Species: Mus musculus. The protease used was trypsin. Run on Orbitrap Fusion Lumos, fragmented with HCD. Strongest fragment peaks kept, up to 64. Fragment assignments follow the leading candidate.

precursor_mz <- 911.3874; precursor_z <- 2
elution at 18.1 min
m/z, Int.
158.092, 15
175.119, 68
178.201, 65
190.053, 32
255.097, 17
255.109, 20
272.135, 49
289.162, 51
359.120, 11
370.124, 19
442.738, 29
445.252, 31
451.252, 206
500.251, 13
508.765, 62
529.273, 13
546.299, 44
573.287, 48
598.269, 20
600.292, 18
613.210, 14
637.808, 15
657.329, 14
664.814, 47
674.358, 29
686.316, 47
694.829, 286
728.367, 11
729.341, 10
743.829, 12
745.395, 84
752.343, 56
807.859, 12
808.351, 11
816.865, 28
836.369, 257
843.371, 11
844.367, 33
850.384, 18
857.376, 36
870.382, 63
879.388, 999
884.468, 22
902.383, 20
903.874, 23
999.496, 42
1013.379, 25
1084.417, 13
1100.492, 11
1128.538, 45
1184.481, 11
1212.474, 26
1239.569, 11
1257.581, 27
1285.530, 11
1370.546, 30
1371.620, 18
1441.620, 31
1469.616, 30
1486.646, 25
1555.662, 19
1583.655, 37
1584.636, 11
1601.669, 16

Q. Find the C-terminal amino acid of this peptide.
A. Residue: arginine (R).

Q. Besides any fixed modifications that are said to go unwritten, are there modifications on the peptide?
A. Yes, the peptide is modified: acetylation on the N-terminus and oxidation on M1.

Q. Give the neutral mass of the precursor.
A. 1820.760 Da, i.e. (m/z − 1.00728) × 2.

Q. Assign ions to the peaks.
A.
precursor-CH4SO²⁺: 879.388
y12²⁺: 694.829
y8²⁺: 451.252
y7: 745.395
y1: 175.119
y9²⁺: 508.765
y13²⁺: 752.343
y2: 289.162
y2-NH3: 272.135
y10²⁺: 573.287
y12-NH3²⁺: 686.316
y10-NH3: 1128.538
y5: 546.299
y9-NH3: 999.496
b14-CH4SO: 1583.655
b1: 190.053
y4: 445.252
b12-CH4SO: 1370.546
b13-CH4SO: 1469.616
y6: 674.358
y8-NH3²⁺: 442.738
y14²⁺: 816.865
y11-NH3: 1257.581
b10-CH4SO: 1212.474
y13-NH3: 1486.646
b8-CH4SO: 1013.379
y8-NH3: 884.468
precursor-H2O²⁺: 902.383
b3-CH4SO: 370.124
y12-NH3: 1371.620
b2-CH4SO: 255.097
y11²⁺: 637.808
y1-NH3: 158.092
b5-CH4SO: 613.210
y6-NH3: 657.329
b9-CH4SO: 1084.417
y5-NH3: 529.273
y9-NH3²⁺: 500.251
y13-NH3²⁺: 743.829
y14-H2O²⁺: 807.859
y14-NH3²⁺: 808.351
y7-NH3: 728.367
internal EDN: 359.120

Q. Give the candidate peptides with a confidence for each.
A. [Acetyl]-M[Oxidation]EDNEEDRAQTGVNR [high]

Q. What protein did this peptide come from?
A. Tryptophan 2,3-dioxygenase (Tdo2, P48776), residues 20 to 34.